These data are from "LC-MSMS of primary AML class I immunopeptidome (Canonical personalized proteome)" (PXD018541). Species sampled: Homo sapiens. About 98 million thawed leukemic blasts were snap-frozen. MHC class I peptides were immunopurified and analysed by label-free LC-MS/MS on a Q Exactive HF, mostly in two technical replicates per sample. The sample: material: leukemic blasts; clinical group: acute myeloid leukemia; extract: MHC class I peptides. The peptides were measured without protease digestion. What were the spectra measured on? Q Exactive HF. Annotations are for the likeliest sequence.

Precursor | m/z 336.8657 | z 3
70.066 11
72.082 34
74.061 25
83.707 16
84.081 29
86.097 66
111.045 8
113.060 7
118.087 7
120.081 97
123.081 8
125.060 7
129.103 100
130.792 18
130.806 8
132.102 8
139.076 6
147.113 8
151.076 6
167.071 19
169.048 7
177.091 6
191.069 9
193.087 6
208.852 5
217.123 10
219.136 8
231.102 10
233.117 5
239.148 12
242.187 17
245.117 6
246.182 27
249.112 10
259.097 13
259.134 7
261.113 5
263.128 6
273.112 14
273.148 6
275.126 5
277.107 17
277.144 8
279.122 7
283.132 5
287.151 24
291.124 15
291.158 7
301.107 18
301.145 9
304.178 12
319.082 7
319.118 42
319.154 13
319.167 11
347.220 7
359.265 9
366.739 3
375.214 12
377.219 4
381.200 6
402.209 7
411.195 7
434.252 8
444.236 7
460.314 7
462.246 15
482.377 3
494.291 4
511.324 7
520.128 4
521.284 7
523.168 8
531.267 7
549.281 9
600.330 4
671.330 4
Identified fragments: y_1+ (118.09), y_2+ (246.18), y_3+ (359.27), y_4+ (460.31), b_2+ (304.18), b_3+ (375.21), b_4+ (462.25), b_5+ (549.28), b_2-NH3+ (287.15), b_4-H2O+ (444.24), b_5-H2O+ (531.27), a_3+ (347.22), a_4+ (434.25), a_5+ (521.28), internal RASS (402.21), Imm-V (72.08), Imm-T (74.06), Imm-K-NH3 (84.08), Imm-L/I (86.10), Imm-F (120.08)
First choice: FRASSTLKV, probability 0.99
Modifications: none; Chemical formula: C45H77N13O13; Theoretical neutral mass: 1007.5764 Da; Explained intensity: 41%; Cleavages seen: 7 of 8; Species: Homo sapiens; Observed mass: 1007.575 Da